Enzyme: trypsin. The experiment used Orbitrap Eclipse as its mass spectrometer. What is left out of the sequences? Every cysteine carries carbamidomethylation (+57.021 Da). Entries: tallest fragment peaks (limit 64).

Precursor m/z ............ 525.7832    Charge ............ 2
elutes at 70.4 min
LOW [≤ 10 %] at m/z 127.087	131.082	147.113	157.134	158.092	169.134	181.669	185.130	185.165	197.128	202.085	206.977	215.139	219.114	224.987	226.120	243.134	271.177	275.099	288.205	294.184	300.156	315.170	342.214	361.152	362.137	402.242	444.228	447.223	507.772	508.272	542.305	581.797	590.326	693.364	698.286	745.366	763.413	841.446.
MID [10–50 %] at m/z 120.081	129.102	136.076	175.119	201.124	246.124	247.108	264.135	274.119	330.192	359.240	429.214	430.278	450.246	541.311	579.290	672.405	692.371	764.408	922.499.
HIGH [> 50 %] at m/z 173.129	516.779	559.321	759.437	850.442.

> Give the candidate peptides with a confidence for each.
{"TVSALEGAFR": "99%"}

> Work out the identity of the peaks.
175.119: y1, 450.246: y4, 579.290: y5, 692.371: y6, 763.413: y7, 850.442: y8, 201.124: b2, 158.092: y1-17, 173.129: a2, 516.779: parent-18^2+, 300.156: internal LEG, 120.081: immonium F

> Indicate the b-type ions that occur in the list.
b2.